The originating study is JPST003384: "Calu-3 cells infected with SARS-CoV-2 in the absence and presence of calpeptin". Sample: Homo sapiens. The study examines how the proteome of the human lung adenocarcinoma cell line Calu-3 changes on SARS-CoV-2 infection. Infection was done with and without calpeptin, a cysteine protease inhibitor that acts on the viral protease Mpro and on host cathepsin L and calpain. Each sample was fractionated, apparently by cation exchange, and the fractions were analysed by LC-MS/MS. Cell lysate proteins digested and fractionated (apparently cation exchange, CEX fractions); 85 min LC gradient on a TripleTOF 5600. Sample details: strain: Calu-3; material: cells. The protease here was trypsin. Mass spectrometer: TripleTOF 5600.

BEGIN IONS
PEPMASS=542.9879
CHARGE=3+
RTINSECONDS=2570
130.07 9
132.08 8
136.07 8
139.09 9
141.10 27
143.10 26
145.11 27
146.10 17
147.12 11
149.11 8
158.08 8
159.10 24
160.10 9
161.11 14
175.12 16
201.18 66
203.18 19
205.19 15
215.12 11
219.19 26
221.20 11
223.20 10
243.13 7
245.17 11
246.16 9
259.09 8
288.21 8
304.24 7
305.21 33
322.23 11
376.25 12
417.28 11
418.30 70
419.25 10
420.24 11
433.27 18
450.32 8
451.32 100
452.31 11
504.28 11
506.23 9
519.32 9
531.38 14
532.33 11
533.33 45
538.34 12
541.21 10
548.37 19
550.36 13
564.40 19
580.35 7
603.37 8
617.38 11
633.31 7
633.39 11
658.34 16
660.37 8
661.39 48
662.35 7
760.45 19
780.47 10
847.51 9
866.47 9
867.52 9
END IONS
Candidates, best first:
#1 [+304.2054]-LDQVSSEIK[+304.2054] - 99%
Mods: an iTRAQ 8-plex tag on the N-terminus and an iTRAQ 8-plex tag on K9
Elemental formula: C57[13C]14H123N17[15N]2O23
Intensity explained: 34%
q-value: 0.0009
Source protein: Very-long-chain 3-oxoacyl-CoA reductase (HSD17B12, Q53GQ0)
Protein's organism: Homo sapiens
Neutral mass: 1625.942 Da
Fragment matches:
y1 451.32
b1 418.30
b3 661.39
b2 533.33
intact tag 305.21
y2 564.40
b4 760.45
a3 633.39
y4 780.47
y5 867.52